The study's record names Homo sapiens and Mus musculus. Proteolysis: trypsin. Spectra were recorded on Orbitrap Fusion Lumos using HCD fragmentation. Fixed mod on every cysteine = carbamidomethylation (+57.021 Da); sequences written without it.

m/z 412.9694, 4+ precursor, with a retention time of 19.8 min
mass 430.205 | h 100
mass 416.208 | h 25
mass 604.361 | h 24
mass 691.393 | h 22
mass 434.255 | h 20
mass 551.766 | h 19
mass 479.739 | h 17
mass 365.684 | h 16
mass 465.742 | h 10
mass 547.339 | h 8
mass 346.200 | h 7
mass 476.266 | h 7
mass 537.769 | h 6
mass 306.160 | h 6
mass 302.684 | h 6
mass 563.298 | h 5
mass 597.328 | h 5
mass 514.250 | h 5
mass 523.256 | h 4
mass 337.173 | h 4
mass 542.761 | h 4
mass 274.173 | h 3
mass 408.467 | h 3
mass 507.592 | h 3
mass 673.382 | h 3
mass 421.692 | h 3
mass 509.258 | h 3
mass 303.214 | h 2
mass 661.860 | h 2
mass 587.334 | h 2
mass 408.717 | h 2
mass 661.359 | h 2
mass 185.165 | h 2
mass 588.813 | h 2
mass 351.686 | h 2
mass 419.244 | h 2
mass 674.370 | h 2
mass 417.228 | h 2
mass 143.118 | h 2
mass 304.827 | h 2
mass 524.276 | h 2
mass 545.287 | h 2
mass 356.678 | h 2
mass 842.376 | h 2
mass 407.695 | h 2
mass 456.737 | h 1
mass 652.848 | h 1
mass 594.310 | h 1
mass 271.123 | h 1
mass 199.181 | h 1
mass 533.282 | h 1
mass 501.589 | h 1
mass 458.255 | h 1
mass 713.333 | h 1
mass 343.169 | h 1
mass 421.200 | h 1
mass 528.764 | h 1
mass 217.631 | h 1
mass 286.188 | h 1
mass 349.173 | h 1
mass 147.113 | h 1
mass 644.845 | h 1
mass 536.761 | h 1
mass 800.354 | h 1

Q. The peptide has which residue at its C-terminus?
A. Lysine [K].

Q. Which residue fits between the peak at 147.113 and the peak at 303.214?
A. A residue mass of 156.101, that of arginine (R), matches the observed gap of 156.101.

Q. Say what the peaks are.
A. 147.113: y1 +K, 303.214: y2 +R, 434.255: y3 +M, 217.631: y3^2, 547.339: y4 +L, 274.173: y4^2, 604.361: y5 +G, 302.684: y5^2, 691.393: y6 +S, 346.200: y6^2, 337.173: b6^2, 365.684: b7^2 +G, 430.205: b8^2 +E, 479.739: b9^2 +V, 523.256: b10^2 +S, 349.173: b10^3, 551.766: b11^2 +G, 501.589: b14^3 +LMR, 286.188: y2-17, 417.228: y3-17, 587.334: y5-17, 673.382: y6-18, 674.370: y6-17, 713.333: b7-17, 356.678: b7-18^2, 842.376: b8-17, 421.200: b8-18^2, 421.692: b8-17^2, 514.250: b10-18^2, 542.761: b11-18^2, 408.467: precursor-18^4, 408.717: precursor-17^4, 458.255: GLMR internal

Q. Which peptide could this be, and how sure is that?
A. RSRSGEGEVSGLMRK (prob. 0.99)

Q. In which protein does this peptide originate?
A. Transcription intermediary factor 1-beta (TRIM28, Q13263, Homo sapiens), residues 470 to 484.

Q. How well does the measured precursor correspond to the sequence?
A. m/z (calc) = 412.9691; error = +0.6 ppm.

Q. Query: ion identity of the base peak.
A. m/z 430.205 = b8^2; the first 8 residues (RSRSGEGE), charge 2+.

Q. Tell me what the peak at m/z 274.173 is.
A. For m/z 274.173, the assignment is y4^2: the last 4 residues (LMRK), charge 2+.